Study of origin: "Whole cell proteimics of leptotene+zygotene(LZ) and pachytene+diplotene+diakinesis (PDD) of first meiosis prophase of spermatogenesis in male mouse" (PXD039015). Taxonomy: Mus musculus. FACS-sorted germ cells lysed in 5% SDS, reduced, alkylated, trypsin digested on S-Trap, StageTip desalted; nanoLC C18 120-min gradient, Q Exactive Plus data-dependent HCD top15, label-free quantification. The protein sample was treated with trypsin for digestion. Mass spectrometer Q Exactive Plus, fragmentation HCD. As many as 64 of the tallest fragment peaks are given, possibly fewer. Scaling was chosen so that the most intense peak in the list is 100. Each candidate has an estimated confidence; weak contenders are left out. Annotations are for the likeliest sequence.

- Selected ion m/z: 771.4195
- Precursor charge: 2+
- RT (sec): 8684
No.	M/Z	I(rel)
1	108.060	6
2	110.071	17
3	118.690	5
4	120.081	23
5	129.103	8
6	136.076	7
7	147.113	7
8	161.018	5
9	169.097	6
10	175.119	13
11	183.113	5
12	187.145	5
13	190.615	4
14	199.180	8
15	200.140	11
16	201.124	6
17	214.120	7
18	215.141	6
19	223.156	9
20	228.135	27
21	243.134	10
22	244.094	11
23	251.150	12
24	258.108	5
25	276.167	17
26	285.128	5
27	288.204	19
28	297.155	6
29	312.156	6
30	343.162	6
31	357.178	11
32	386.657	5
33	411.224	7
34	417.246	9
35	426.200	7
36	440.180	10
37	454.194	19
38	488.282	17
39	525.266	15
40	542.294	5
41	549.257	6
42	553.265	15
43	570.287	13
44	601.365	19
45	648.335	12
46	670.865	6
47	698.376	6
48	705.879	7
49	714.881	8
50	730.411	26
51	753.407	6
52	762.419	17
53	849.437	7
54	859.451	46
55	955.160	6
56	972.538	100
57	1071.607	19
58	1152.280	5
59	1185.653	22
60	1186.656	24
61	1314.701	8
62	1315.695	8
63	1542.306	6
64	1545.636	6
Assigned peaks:
- 175.119: y1
- 288.204: y2
- 417.246: y3
- 488.282: y4
- 601.365: y5
- 730.411: y6
- 859.451: y7
- 972.538: y8
- 1071.607: y9
- 1185.653: y10
- 1314.701: y11
- 228.135: b3
- 357.178: b4
- 570.287: b6
- 705.879: y12-NH3²⁺
- 454.194: b5-NH3
- 553.265: b6-NH3
- 200.140: a3
- 542.294: a6
- 214.120: int. NV
- 215.141: int. IE-CO
- 243.134: int. IE
- 244.094: int. EN
- 343.162: int. ENV
- 1186.656: y10 13C
- 1315.695: y11 13C
Matches:
- GGIENVLEEIAELR, highly likely
Molecular formula: C66H112N18O24
Precursor mass error: +9.6 ppm
Intensity explained: 61%
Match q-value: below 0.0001
Protein match: Centriolin (Cntrl, A2AL36)
Position in protein: 1109-1122
Species: Mus musculus
Order not shown by the fragments: G1-I3